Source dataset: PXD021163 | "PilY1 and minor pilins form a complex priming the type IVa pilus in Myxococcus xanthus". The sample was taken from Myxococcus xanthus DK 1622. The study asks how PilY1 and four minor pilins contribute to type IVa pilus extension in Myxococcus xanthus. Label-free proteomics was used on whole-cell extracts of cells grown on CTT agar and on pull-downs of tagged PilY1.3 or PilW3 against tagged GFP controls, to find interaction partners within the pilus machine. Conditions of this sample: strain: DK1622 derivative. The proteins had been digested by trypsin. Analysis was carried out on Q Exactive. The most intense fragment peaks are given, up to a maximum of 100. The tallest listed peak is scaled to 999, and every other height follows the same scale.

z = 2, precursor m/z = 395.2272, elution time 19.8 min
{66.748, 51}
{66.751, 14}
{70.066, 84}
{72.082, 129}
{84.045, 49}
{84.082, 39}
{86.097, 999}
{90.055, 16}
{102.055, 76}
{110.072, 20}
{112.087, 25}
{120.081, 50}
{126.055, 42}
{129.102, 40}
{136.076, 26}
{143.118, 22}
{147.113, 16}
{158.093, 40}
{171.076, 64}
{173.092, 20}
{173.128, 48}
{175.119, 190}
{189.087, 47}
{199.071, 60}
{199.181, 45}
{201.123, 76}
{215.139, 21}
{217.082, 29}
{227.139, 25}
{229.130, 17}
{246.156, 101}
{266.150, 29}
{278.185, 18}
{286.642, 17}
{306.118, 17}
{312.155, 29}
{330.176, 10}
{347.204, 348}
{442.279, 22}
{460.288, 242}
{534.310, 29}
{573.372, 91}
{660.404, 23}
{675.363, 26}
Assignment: ESLLTAR
Estimated confidence: almost certain
Modified residues: none; Elemental formula: C33H60N10O12; Theoretical neutral mass: 788.4392 Da; Mass error: +0.8 ppm; From protein: Peptidase, S1C (Protease Do) subfamily (MXAN_4433, Q1D419); Protein positions: 412-418; Neutral mass: 788.440 Da; Residues whose order the peaks leave open: none
Peak identities:
  84.045 E-H2O immonium
  86.097 L/I immonium
  102.055 a_1
  112.087 R-NH3 immonium
  158.093 y_1-NH3
  173.092 internal TA
  173.128 internal SL-CO
  175.119 y_1
  189.087 a_2
  199.071 b_2-H2O
  201.123 internal SL
  215.139 internal LT
  217.082 b_2
  229.130 y_2-NH3
  246.156 y_2
  278.185 y_5-H2O^2
  312.155 b_3-H2O
  330.176 y_3-NH3
  347.204 y_3
  442.279 y_4-H2O
  460.288 y_4
  573.372 y_5
  660.404 y_6